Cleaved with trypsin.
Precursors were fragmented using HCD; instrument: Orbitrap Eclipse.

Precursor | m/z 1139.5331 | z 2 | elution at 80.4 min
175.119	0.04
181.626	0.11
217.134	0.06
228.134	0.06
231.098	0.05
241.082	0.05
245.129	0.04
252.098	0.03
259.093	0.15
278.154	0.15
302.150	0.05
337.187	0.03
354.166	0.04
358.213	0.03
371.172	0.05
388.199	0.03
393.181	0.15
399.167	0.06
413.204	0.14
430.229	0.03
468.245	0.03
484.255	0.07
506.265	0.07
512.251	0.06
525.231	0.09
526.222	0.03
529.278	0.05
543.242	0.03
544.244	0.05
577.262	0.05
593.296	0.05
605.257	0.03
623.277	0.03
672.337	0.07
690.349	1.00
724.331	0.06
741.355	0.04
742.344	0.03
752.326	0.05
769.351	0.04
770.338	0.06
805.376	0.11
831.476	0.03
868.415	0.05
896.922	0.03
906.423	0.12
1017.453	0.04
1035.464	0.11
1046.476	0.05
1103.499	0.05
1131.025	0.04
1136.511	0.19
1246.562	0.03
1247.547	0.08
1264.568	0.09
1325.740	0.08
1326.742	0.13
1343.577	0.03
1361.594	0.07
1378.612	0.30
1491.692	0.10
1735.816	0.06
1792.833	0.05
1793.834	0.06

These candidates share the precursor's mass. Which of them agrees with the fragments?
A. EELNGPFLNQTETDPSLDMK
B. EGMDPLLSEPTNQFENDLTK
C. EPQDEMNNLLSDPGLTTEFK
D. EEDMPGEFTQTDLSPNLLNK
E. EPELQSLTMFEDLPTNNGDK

Candidate A.

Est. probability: 99%
Annotated peaks:
  278.154 y2+
  393.181 y3+
  506.265 y4+
  593.296 y5+
  690.349 y6+
  805.376 y7+
  906.423 y8+
  1035.464 y9+
  1136.511 y10+
  1264.568 y11+
  1378.612 y12+
  1491.692 y13+
  1735.816 y15+
  868.415 y15++
  1792.833 y16+
  896.922 y16++
  259.093 b2+
  543.242 b5+
  672.337 y6-H2O+
  1017.453 y9-H2O+
  1246.562 y11-H2O+
  1247.547 y11-NH3+
  1361.594 y12-NH3+
  241.082 b2-H2O+
  354.166 b3-H2O+
  525.231 b5-H2O+
  769.351 b7-H2O+
  770.338 b7-NH3+
  231.098 a2+
  1131.025 p-NH3++
  217.134 int PF-CO
  228.134 int LN
  245.129 int PF
  302.150 int GPF
  358.213 int PFL
  413.204 int DPSL
  544.244 int PSLDM
  1793.834 y16+ iso1